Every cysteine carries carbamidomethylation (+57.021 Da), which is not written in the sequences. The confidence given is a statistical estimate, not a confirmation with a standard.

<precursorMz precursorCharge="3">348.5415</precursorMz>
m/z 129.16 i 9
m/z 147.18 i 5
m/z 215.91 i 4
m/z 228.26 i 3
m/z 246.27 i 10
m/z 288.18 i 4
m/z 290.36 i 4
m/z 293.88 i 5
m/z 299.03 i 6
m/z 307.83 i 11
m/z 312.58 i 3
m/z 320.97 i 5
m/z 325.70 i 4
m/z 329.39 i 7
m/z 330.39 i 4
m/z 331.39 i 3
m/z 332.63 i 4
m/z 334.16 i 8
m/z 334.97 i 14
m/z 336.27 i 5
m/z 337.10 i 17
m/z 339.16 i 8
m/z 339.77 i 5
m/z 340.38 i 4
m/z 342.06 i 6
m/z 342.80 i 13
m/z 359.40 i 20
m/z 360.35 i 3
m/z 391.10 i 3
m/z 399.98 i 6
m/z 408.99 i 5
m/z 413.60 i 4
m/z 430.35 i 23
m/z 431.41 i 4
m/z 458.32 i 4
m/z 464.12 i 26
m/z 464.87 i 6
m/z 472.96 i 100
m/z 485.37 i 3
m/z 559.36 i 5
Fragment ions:
147.18 y1+
246.27 y2+
359.40 y3+
430.35 y4+
559.36 y5+
472.96 y8++
485.37 b4+
307.83 b5++
129.16 y1-H2O+
334.16 b6-H2O++
342.80 precursor-H2O+++
360.35 y3+ isotope
431.41 y4+ isotope
Candidates, best first:
  VKEQEALVK [99%]
PTMs: none
Elemental formula: C46H82N12O15
Monoisotopic mass: 1042.6023 Da
Precursor mass error: +0.4 ppm
Intensity explained: 56%
Backbone bonds with an ion: 6 of 8

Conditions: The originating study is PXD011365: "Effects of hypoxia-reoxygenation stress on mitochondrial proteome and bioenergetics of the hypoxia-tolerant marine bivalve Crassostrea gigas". The biological source of the sample is Magallana gigas. The sample: material: gill mitochondria; extract: phosphoprotein-enriched mitochondrial proteins. Proteolytic enzyme: trypsin. Fragment tolerance: 0.5 m/z.